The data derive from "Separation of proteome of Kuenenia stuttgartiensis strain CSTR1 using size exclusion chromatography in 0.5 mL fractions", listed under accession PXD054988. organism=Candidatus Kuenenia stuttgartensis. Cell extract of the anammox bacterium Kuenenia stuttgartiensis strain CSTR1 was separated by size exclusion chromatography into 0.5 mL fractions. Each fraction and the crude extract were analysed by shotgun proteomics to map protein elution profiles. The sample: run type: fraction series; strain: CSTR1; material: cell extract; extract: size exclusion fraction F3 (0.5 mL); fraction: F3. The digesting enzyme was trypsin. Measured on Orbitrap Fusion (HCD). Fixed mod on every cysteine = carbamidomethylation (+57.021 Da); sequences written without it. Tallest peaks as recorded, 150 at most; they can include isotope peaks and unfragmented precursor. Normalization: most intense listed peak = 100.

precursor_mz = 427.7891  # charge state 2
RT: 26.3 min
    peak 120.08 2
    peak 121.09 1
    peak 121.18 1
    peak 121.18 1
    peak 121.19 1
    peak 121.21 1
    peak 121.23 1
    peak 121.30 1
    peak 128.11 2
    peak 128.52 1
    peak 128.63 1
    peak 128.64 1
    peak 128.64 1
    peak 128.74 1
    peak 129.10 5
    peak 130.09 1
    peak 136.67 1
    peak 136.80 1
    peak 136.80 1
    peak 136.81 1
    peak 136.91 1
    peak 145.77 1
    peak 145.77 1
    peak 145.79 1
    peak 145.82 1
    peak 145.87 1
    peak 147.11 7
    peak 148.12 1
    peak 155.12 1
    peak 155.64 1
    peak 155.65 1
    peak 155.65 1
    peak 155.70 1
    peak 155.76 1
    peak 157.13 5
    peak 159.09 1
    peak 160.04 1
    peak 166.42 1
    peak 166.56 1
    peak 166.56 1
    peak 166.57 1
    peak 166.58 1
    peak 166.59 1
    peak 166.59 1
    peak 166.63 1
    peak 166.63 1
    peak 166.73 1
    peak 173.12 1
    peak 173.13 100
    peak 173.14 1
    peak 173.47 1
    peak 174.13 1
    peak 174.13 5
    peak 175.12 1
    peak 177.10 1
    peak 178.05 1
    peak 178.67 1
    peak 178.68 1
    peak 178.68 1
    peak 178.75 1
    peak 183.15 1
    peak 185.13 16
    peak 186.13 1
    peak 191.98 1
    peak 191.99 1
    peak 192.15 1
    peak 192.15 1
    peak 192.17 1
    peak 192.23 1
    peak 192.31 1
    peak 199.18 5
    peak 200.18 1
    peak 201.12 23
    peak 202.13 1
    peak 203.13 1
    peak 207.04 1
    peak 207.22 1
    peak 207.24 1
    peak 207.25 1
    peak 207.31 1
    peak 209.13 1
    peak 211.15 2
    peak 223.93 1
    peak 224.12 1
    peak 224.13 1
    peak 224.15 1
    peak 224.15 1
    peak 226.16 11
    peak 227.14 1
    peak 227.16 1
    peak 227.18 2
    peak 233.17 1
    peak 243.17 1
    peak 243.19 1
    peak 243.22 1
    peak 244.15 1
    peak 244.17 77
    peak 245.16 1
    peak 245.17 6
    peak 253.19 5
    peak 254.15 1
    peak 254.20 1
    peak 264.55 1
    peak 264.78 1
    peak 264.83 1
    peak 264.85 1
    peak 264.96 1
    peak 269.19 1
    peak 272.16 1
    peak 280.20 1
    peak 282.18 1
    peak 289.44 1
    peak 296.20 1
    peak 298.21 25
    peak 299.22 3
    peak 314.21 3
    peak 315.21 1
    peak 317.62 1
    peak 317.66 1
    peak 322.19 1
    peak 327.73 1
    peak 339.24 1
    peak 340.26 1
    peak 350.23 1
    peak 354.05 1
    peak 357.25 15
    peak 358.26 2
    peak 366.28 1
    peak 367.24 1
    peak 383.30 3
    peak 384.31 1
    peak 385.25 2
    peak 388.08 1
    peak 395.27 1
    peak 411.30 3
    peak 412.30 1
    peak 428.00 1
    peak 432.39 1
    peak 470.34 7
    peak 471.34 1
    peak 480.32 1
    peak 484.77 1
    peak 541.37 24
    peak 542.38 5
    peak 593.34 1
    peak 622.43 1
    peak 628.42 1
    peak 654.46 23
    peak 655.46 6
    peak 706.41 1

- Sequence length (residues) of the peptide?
  The peptide has 8 residues.

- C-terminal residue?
  It is lysine (K).

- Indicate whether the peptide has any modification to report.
  No, nothing to report.

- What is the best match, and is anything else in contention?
  SLIAILPK (0.99)

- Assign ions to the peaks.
  129.10	y1-H2O+
130.09	y1-NH3+
147.11	y1+
148.12	y1+ isotope
157.13	int. IA-CO
173.13	a2+
183.15	int. LP-CO
185.13	int. IA
186.13	int. IA isotope
199.18	int. LI-CO
200.18	int. LI-CO isotope
201.12	b2+
202.13	b2+ isotope
211.15	int. LP
226.16	y2-H2O+
227.14	y2-NH3+
227.16	y2-H2O+ isotope
227.18	int. LI
244.17	y2+
245.17	y2+ isotope
296.20	b3-H2O+
298.21	int. LIA
299.22	int. LIA isotope
314.21	b3+
315.21	b3+ isotope
327.73	y6++
339.24	y3-H2O+
357.25	y3+
358.26	y3+ isotope
367.24	b4-H2O+
385.25	b4+
395.27	int. AILP
411.30	int. LIAI
412.30	int. LIAI isotope
470.34	y4+
471.34	y4+ isotope
480.32	b5-H2O+
541.37	y5+
542.38	y5+ isotope
654.46	y6+
655.46	y6+ isotope

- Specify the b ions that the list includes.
  b2, b3 and b4.

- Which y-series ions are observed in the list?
  y1, y2, y3, y4, y5 and y6.

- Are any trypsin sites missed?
  No missed cleavages.

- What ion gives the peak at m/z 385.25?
  At m/z 385.25: b4+, corresponding to the first 4 residues (SLIA), charge 1+.